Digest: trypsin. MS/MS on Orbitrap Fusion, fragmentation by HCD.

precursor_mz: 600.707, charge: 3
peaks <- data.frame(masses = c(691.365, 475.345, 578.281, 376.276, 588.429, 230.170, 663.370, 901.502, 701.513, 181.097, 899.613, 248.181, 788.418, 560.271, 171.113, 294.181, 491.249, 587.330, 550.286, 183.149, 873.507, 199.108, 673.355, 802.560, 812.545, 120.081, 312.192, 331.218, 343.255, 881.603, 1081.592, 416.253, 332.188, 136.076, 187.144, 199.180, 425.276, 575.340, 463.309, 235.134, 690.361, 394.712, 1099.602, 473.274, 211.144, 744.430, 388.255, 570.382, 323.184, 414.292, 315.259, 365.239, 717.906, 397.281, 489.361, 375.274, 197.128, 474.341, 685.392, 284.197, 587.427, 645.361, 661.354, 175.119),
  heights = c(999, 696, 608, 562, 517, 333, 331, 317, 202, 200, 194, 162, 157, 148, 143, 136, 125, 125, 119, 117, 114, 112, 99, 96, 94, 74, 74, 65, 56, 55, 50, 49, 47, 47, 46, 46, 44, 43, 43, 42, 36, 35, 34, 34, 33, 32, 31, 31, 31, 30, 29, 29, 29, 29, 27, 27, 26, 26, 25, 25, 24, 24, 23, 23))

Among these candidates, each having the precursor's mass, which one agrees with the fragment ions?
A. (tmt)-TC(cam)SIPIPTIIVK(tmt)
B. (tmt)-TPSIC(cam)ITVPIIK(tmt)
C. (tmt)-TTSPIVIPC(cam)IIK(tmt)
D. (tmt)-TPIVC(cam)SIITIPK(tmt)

It's A: (tmt)-TC(cam)SIPIPTIIVK(tmt). Matched ions (b and y): 13 for A, 6 for B, 3 for C and 2 for D.

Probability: 0.99
Marked peaks: 171.113 = int(PT-CO), 181.097 = int(PT-H2O), 183.149 = int(IP-CO), 199.108 = int(PT), 211.144 = int(IP), 230.170 = intact tag, 294.181 = int(IPT-H2O), 312.192 = int(IPT), 331.218 = b1, 376.276 = y1, 425.276 = int(IPTI), 475.345 = y2, 491.249 = b2, 550.286 = a3, 560.271 = b3-H2O, 578.281 = b3, 588.429 = y3, 663.370 = a4, 673.355 = b4-H2O, 691.365 = b4, 701.513 = y4, 788.418 = b5, 802.560 = y5, 873.507 = a6, 881.603 = y6-H2O, 899.613 = y6, 901.502 = b6, 1081.592 = b8-H2O, 1099.602 = b8